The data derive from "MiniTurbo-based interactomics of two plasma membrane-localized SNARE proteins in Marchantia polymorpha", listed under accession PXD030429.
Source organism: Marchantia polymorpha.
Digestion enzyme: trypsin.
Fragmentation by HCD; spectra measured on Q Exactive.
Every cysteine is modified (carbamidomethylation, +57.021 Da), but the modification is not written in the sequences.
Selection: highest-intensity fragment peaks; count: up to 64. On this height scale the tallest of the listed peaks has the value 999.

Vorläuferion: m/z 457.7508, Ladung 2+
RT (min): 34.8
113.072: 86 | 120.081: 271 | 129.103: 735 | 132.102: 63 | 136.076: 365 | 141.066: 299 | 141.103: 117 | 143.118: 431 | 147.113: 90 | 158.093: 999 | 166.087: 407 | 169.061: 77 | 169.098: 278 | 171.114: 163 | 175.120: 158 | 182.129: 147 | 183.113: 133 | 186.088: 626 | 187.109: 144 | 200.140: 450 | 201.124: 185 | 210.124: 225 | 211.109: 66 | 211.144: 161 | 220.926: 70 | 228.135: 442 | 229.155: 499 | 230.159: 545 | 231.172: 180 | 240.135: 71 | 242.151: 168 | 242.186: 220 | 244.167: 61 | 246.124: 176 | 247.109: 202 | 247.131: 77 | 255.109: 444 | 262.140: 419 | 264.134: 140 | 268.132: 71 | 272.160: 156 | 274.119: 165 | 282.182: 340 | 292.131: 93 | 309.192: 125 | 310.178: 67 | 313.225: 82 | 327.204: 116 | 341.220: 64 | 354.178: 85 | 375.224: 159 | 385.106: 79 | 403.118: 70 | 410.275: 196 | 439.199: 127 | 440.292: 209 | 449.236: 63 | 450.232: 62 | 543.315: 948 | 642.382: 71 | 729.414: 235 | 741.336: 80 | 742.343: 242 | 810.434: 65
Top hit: NASVPALKD
Reliability: 99%
Matched intensity: 34%
Cleavages seen: 5 of 8
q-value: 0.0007
Observed mass: 913.487 Da
Termini: one end was not made by the enzyme
Residues the ladder does not order: N1-A2, P5-A6, K8-D9
Ions assigned:
m/z 158.093: a2+
m/z 543.315: y5+
m/z 186.088: b2+
m/z 255.109: b3-H2O+
m/z 262.140: y2+
m/z 282.182: int(PAL)
m/z 729.414: y7+
m/z 410.275: int(PALK)
m/z 375.224: y3+
m/z 272.160: y5++
m/z 354.178: b4-H2O+
m/z 313.225: int(ALK)
m/z 169.061: b2-NH3+
m/z 642.382: y6+
m/z 449.236: p-NH3++